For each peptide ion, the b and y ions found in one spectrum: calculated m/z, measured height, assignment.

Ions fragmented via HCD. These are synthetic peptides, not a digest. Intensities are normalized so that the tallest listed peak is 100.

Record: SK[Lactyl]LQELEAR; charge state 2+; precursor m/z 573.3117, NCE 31
175.119, 19% y1
246.156, 27% y2
288.155, 88% b2
375.199, 10% y3
401.239, 25% b3
429.738, 2% y7^2+
450.737, 1% b7^2+
488.283, 15% y4
529.298, 3% b4
529.796, 1% y8^2+
617.325, 22% y5
658.341, 2% b5
745.384, 62% y6
771.425, 2% b6
858.468, 100% y7
971.504, 1% b8
1058.584, 1% y8

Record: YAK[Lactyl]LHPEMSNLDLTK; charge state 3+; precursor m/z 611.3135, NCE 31
147.113, 66% y1
235.108, 65% b2
248.160, 68% y2
295.181, 1% y5^2+
361.245, 47% y3
391.713, 1% b6^2+
435.224, 47% b3
456.235, 18% b7^2+
476.271, 22% y4
521.755, 2% b8^2+
548.308, 8% b4
565.271, 4% b9^2+
574.287, 41% y10^2+
589.356, 13% y5
622.292, 5% b10^2+
642.816, 27% y11^2+
685.367, 28% b5
699.358, 10% y12^2+
703.398, 12% y6
736.348, 5% b12^2+
790.430, 37% y7
799.416, 90% y13^2+
834.935, 100% y14^2+
911.462, 6% b7
921.471, 31% y8
1042.503, 3% b8
1050.514, 14% y9
1129.535, 7% b9
1147.566, 94% y10
1243.578, 2% b10
1284.625, 12% y11
1397.709, 4% y12
1471.689, 5% b12

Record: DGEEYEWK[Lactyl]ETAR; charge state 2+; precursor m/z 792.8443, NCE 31
173.056, 42% b2
175.119, 59% y1
246.156, 18% y2
302.098, 65% b3
347.204, 36% y3
431.141, 33% b4
431.725, 3% y6^2+
476.246, 54% y4
594.204, 18% b5
676.362, 60% y5
723.247, 13% b6
862.442, 100% y6
909.326, 4% b7
991.484, 96% y7
1154.548, 78% y8
1283.590, 14% y9
1412.633, 6% y10

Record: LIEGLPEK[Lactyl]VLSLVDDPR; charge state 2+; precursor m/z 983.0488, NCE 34
175.119, 12% y1
227.175, 12% b2
272.172, 100% y2
387.199, 2% y3
413.239, 11% b4
714.378, 2% y6
720.391, 4% y12^2+
801.410, 7% y7
914.494, 9% y8
1013.563, 5% y9
1213.679, 3% y10
1439.774, 24% y12

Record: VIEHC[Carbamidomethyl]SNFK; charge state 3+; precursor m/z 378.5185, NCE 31
147.113, 70% y1
213.160, 100% b2
240.134, 3% b4^2+
248.132, 3% y4^2+
294.181, 7% y2
396.677, 89% y6^2+
408.224, 11% y3
461.198, 20% y7^2+
479.261, 4% b4
495.256, 22% y4
517.740, 60% y8^2+
655.287, 46% y5
792.346, 19% y6
840.367, 1% b7
921.388, 6% y7

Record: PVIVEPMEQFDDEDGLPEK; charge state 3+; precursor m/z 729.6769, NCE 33
147.113, 28% y1
187.108, 4% y3^2+
197.128, 77% b2
272.160, 4% y5^2+
276.155, 9% y2
310.213, 35% b3
373.208, 100% y3
409.281, 16% b4
538.324, 40% b5
543.314, 20% y5
635.376, 8% b6
658.341, 12% y6
902.410, 7% y8
1017.437, 6% y9

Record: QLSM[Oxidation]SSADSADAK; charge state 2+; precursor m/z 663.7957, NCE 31
147.113, 59% y1
218.150, 52% y2
242.150, 33% b2
333.177, 100% y3
404.214, 15% y4
476.217, 5% b4
491.246, 34% y5
599.766, 27% y12^2+
606.273, 43% y6
677.310, 38% y7
764.342, 46% y8
851.374, 63% y9
998.410, 8% y10
1085.442, 77% y11

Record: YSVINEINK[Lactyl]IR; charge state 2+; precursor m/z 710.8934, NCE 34
175.119, 30% y1
251.103, 21% b2
288.203, 7% y2
350.171, 8% b3
488.319, 5% y3
602.362, 25% y4
706.341, 1% b6
715.446, 36% y5
844.489, 27% y6
958.532, 100% y7
1071.616, 56% y8
1170.684, 12% y9
1257.716, 7% y10

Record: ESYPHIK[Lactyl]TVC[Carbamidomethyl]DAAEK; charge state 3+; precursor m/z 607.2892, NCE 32
147.113, 100% y1
217.082, 41% b2
276.155, 22% y2
347.193, 24% y3
380.145, 59% b3
418.230, 23% y4
447.205, 12% y8^2+
477.198, 2% b4
533.257, 54% y5
603.805, 6% y10^2+
727.341, 27% b6
845.909, 7% y14^2+
927.457, 2% b7
1093.519, 10% y9

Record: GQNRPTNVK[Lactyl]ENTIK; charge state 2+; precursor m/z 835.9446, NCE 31
147.113, 66% y1
186.087, 20% b2
260.197, 26% y2
361.245, 34% y3
456.231, 25% b4
475.287, 19% y4
534.283, 19% b9^2+
598.805, 17% b10^2+
604.330, 11% y5
654.332, 17% b6
706.350, 100% b12^2+
768.375, 21% b7
867.443, 30% b8
1067.559, 57% b9
1196.602, 67% b10
1215.658, 22% y10
1310.645, 10% b11
1411.692, 57% b12

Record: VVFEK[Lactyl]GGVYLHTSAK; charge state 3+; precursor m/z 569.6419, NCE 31
147.113, 82% y1
199.144, 85% b2
218.150, 15% y2
305.182, 18% y3
338.189, 3% b5^2+
346.213, 2% b3
395.211, 19% b7^2+
406.230, 56% y4
475.255, 5% b4
488.267, 15% y9^2+
516.777, 24% y10^2+
526.277, 17% b9^2+
543.289, 56% y5
582.819, 11% b10^2+
616.835, 53% y11^2+
656.373, 32% y6
681.357, 40% y12^2+
701.872, 3% b12^2+
732.393, 9% b6
754.891, 31% y13^2+
789.414, 15% b7
819.436, 89% y7
918.504, 21% y8
1032.547, 100% y10
1051.546, 3% b9
1232.663, 27% y11

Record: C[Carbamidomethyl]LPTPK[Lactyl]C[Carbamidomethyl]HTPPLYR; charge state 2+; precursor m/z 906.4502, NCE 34
175.119, 24% y1
338.182, 6% y2
451.266, 2% y3
548.319, 10% y4
645.372, 100% y5
746.420, 25% y6
769.391, 2% b6
883.478, 28% y7

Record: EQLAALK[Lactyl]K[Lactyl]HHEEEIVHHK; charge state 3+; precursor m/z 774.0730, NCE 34
147.113, 14% y1
258.108, 100% b2
284.172, 78% y2
371.193, 24% b3
421.231, 46% y3
442.230, 4% b4
513.267, 5% b5
520.299, 15% y4
579.289, 6% y9^2+
633.383, 7% y5
647.818, 17% y10^2+
747.876, 24% y11^2+
762.426, 10% y6
844.418, 6% b13^2+
847.934, 39% y12^2+
891.468, 11% y7
904.476, 53% y13^2+
939.995, 70% y14^2+
950.494, 3% b15^2+
975.513, 65% y15^2+
1020.511, 18% y8
1032.055, 52% y16^2+
1157.570, 35% y9
1294.629, 28% y10
1494.745, 12% y11

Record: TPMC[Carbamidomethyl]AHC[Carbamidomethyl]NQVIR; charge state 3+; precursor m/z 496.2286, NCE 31
175.119, 100% y1
199.108, 29% b2
288.203, 18% y2
349.641, 2% b6^2+
387.271, 9% y3
395.205, 18% y6^2+
429.656, 3% b7^2+
463.735, 50% y7^2+
490.179, 1% b4
499.253, 17% y8^2+
515.330, 11% y4
550.707, 5% b9^2+
579.269, 62% y9^2+
629.373, 28% y5
644.789, 67% y10^2+
693.315, 76% y11^2+
789.404, 55% y6
926.463, 11% y7
997.500, 27% y8
1157.530, 3% y9